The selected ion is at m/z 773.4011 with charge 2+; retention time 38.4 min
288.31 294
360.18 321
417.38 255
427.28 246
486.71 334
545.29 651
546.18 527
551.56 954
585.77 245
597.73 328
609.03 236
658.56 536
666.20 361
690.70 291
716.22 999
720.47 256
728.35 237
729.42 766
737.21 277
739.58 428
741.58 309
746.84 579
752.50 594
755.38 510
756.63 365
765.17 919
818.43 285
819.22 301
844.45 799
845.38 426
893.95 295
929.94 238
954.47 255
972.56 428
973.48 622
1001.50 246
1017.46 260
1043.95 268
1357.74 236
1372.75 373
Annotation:
mz,ion
288.31,y2+ +LR
417.38,y3+ +E
545.29,y4+ +K
658.56,y5+ +I
729.42,y6+ +A
844.45,y7+ +D
972.56,y8+ +K
486.71,y8++
551.56,y9++ +E
609.03,y10++ +D
666.20,y11++ +D
1001.50,b9+
954.47,y8-H2O+
765.17,p-NH3++
845.38,y7+ M+1
Call: DVDDEKDAIKELR
Est. probability: 99%
Competing matches: none close
Mods: none
Molecular formula: C64H108N18O26
Bonds covered: 10 of 12
Precursor neutral mass: 1544.788 Da
Stretches of unproven order: D1-V2, L12-R13

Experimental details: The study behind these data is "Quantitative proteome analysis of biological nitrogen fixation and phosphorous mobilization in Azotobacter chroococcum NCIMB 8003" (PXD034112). The sample: organism: Azotobacter chroococcum; strain: NCIMB 8003; material: cells. Cleaved with trypsin. Fragment spectra were generated by CID and measured on Orbitrap Fusion. Low-resolution MS/MS; allow 0.5 m/z on fragment masses.